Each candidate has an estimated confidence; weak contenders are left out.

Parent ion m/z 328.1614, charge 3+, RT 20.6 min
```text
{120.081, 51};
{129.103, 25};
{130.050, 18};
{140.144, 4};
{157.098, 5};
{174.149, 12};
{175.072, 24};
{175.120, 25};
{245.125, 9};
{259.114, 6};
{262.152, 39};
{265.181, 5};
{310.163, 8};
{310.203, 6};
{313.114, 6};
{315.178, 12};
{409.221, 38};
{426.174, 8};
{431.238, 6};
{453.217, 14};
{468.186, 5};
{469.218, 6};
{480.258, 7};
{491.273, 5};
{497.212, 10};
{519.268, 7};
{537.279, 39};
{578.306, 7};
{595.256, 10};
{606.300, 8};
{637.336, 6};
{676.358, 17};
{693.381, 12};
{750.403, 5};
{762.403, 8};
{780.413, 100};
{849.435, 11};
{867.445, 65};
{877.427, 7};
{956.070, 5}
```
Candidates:
#1 DSSRGAFSR	0.99
Modifications: none
Elemental formula: C39H63N15O15
Monoisotopic mass: 981.4628 Da
Share of listed intensity explained: 68%
Bond coverage: 8 of 8
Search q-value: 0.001
Protein match: Cytohesin-interacting protein (CYTIP, O60759)
Species: Homo sapiens
Fragment matches: imm. F 120.081; a2 175.072; y1 175.120; y2-NH3 245.125; y2 262.152; y3 409.221; y4 480.258; y5-H2O 519.268; y5 537.279; y6-NH3 676.358; y6 693.381; y7-H2O 762.403; y7 780.413; y8-H2O 849.435; y8 867.445

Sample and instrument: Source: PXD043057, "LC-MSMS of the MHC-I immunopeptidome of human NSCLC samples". Biological source: Homo sapiens. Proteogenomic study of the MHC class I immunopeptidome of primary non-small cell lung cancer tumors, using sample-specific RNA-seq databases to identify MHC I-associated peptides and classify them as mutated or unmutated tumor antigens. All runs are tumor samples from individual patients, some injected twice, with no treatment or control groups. The sample: material: lung tumor tissue; clinical group: non-small cell lung carcinoma; extract: MHC class I immunoprecipitation (W6/32), eluted peptides. Peptides analyzed as is, no protease digest. The spectra were recorded on orbitrap.